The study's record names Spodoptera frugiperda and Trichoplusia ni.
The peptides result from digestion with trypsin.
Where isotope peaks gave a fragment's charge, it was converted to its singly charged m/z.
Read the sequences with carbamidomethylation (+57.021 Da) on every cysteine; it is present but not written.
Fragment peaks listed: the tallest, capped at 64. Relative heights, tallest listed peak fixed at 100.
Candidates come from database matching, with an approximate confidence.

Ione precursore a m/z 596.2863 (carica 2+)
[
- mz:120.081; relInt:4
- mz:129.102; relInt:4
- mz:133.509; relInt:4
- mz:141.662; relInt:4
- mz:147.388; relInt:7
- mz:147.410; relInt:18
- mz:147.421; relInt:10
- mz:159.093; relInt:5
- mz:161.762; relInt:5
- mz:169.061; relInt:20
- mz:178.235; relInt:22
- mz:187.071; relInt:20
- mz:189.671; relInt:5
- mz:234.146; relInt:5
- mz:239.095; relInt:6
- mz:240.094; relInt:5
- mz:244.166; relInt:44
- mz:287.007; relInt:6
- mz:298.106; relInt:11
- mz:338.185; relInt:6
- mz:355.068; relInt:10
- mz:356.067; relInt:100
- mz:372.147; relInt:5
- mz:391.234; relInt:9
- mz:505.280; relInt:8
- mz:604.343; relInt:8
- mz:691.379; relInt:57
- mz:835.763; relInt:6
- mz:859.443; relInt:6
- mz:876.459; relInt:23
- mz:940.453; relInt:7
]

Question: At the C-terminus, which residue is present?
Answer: K (lysine).

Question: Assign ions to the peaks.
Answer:
* 244.166 = y2
* 391.234 = y3
* 505.280 = y4
* 604.343 = y5
* 691.379 = y6
* 876.459 = y8
* 187.071 = b2
* 129.102 = y1-H2O
* 169.061 = b2-H2O
* 298.106 = b3-H2O
* 120.081 = imm. F

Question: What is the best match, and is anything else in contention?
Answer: EGEGQSVNFPK
Certainty: 0.99
Lower-ranked matches: -

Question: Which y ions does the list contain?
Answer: y2, y3, y4, y5, y6 and y8.

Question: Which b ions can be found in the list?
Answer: b2.

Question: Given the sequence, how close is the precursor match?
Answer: By calculation the m/z is 596.2857, which means an error of +1.1 ppm.

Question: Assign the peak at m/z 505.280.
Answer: That's y4 at m/z 505.280, in other words the last 4 residues (NFPK), charge 1+.